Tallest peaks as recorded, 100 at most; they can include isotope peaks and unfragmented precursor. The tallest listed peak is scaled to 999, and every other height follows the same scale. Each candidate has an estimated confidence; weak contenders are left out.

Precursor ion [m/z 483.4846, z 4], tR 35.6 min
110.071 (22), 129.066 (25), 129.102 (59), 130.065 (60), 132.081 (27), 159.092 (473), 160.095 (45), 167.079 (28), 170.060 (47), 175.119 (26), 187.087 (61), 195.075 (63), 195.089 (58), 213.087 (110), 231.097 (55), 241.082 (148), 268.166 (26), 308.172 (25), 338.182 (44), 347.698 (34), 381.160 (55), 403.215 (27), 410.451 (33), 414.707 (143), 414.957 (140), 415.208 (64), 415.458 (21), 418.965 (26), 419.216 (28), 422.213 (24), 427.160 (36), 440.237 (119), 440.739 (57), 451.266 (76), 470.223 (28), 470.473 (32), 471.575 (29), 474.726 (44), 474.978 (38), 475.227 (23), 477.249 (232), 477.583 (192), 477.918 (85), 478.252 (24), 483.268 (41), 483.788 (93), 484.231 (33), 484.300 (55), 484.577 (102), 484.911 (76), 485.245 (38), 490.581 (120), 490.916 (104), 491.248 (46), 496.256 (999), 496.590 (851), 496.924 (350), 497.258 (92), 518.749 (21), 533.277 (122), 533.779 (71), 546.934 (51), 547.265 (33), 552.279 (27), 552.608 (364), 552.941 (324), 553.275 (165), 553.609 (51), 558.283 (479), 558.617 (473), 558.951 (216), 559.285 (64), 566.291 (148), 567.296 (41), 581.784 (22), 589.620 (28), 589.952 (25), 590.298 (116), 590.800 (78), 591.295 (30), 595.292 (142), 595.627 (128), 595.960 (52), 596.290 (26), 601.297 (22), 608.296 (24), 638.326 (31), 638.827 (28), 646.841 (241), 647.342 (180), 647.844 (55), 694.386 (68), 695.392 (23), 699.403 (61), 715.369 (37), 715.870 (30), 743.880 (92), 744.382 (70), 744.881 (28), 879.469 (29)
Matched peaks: 175.119 (y(1)+ +R), 338.182 (y(2)+ +Y), 451.266 (y(3)+ +L), 566.291 (y(4)+ +D), 694.386 (y(5)+ +K), 347.698 (y(5)++), 879.469 (y(7)+ +GQ), 440.237 (y(7)++), 533.277 (y(8)++ +W), 590.298 (y(9)++ +N), 646.841 (y(10)++ +L), 715.369 (y(11)++ +H), 477.249 (y(11)+++), 743.880 (y(12)++ +G), 496.256 (y(12)+++), 558.283 (y(13)+++ +W), 418.965 (y(13)++++), 601.297 (y(14)+++ +E), 403.215 (y(6)-NH3++), 581.784 (y(9)-NH3++), 638.326 (y(10)-NH3++), 241.082 (b(2)-H2O+), 427.160 (b(3)-H2O+), 231.097 (a(2)+), 195.089 (int(GH)), 308.172 (int(GHL)), 422.213 (int(GHLN)), 110.071 (H immonium), 159.092 (W immonium), 160.095 (W immonium iso1), 419.216 (y(13)++++ iso1), 440.739 (y(7)++ iso1), 477.583 (y(11)+++ iso1), 477.918 (y(11)+++ iso2), 478.252 (y(11)+++ iso3), 496.590 (y(12)+++ iso1), 496.924 (y(12)+++ iso2), 497.258 (y(12)+++ iso3), 533.779 (y(8)++ iso1), 558.617 (y(13)+++ iso1), 558.951 (y(13)+++ iso2), 559.285 (y(13)+++ iso3), 567.296 (y(4)+ iso1), 590.800 (y(9)++ iso1), 638.827 (y(10)-NH3++ iso1), 647.342 (y(10)++ iso1), 647.844 (y(10)++ iso2), 695.392 (y(5)+ iso1), 715.870 (y(11)++ iso1), 744.382 (y(12)++ iso1), 744.881 (y(12)++ iso2)
Peptide candidates:
- EEWGHLNWGQKDLYR: 0.99
PTMs: none
Molecular formula: C88H123N25O25
Calculated monoisotopic mass: 1929.9122 Da
Residues whose order the peaks leave open: G9-Q10

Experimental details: The sample: run type: standard. Fragmentation technique: HCD. Sample: chemically synthesised peptides.